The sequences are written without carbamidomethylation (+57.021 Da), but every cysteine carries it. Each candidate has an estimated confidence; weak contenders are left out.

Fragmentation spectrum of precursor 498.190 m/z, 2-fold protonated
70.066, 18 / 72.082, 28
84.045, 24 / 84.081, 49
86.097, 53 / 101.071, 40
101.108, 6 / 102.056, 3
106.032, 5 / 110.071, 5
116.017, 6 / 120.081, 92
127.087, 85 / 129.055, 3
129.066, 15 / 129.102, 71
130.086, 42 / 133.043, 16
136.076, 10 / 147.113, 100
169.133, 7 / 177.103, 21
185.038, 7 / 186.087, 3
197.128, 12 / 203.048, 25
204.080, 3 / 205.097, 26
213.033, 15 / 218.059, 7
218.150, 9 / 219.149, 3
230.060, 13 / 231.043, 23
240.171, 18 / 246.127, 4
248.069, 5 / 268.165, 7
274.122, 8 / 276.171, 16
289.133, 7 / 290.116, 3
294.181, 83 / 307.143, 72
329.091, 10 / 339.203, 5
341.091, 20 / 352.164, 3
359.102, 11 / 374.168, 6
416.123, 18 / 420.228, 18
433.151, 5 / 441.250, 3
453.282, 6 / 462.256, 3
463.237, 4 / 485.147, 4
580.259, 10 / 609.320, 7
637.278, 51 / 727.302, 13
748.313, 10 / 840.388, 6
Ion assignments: -
Possible identities: unassigned
Measured neutral mass: 994.365 Da

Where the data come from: Sample organism: Mus musculus. Experimental condition: strain: NOD; material: pancreatic islets. Enzyme: trypsin. Mass spectrometer used: timsTOF. Note that fragments of known charge are reported as if singly charged.